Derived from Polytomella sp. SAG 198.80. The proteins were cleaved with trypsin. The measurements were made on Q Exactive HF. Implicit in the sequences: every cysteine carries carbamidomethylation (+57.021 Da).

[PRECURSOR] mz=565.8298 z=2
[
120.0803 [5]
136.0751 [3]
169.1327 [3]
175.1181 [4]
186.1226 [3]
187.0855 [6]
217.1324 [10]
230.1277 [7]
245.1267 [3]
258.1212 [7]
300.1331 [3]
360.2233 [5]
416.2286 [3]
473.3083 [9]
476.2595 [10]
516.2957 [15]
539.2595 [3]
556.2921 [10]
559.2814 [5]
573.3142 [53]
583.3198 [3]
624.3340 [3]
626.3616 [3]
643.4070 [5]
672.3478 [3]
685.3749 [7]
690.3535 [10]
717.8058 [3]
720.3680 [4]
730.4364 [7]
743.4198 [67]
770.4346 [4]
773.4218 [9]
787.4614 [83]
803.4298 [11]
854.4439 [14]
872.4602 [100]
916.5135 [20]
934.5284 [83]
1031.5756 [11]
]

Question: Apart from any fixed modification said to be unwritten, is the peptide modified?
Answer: Negative.

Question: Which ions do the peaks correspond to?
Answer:
360.2233 y3 +NVK
473.3083 y4 +L
643.4070 y6 +GI
730.4364 y7 +S
787.4614 y8 +G
934.5284 y9 +F
1031.5756 y10 +P
516.2957 y10++
770.4346 y8-NH3
916.5135 y9-H2O
169.1327 a2
217.1324 int(PF-CO)
245.1267 int(PF)
559.2814 int(PFGSGI)
120.0803 immonium F

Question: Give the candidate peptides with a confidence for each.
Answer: VPFGSGILNVK, probability 0.99

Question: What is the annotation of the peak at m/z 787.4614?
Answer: The peak at m/z 787.4614 comes from y8, that is, the last 8 residues (GSGILNVK), charge 1+.